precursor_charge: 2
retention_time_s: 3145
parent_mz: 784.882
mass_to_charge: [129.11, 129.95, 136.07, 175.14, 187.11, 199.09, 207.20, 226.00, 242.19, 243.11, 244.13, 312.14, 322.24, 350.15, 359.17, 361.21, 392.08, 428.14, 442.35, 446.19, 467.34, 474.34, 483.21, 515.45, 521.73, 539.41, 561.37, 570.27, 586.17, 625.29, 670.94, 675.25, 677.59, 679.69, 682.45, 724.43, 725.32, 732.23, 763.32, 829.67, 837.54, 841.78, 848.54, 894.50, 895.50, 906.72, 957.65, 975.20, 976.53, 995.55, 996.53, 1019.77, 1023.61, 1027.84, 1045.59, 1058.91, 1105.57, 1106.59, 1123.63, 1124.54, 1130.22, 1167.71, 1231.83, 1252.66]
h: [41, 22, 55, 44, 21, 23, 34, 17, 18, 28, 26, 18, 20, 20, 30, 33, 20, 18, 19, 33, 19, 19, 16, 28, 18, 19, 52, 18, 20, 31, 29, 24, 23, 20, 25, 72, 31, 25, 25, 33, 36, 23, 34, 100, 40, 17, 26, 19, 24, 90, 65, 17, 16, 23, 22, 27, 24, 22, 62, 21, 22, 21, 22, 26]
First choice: DSNEQTGLYSLSVR
Reliability: 0.99
Mods: none; Formula: C65H105N19O26; Monoisotopic mass: 1567.7478 Da; Observed mass: 1567.749 Da; Stretches of unproven order: D1-N3, S12-R14
Ions assigned: imm Y = 136.07, y1 or a2 = 175.14, y3 = 361.21, b4-H2O = 428.14, b4 = 446.19, y4 = 474.34, y5 = 561.37, b6 = 675.25, y6 = 724.43, y6 isotope = 725.32, b7 = 732.23, y7 = 837.54, y8 = 894.50, y8 isotope = 895.50, y9 = 995.55, y9 isotope = 996.53, y10-H2O = 1105.57, y10 = 1123.63, y10 isotope = 1124.54, y11 = 1252.66

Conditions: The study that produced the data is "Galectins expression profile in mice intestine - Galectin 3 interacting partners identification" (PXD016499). Organism of origin: Mus musculus. Jejunum enterocyte lysates (Triton X-100/NP40); lactose-agarose pull-down with on-bead trypsin/LysC digestion, or Gal3-His Ni-NTA pull-down, SDS-PAGE band, in-gel digestion, StageTip desalting; nanoLC-MS/MS on Q Exactive HF-X or Orbitrap Fusion. Experimental condition: strain: C57BL/6; material: jejunum enterocytes. Proteins were subjected to digestion with trypsin. The data were collected using HCD fragmentation. Fragment m/z values are accurate only to about 0.5.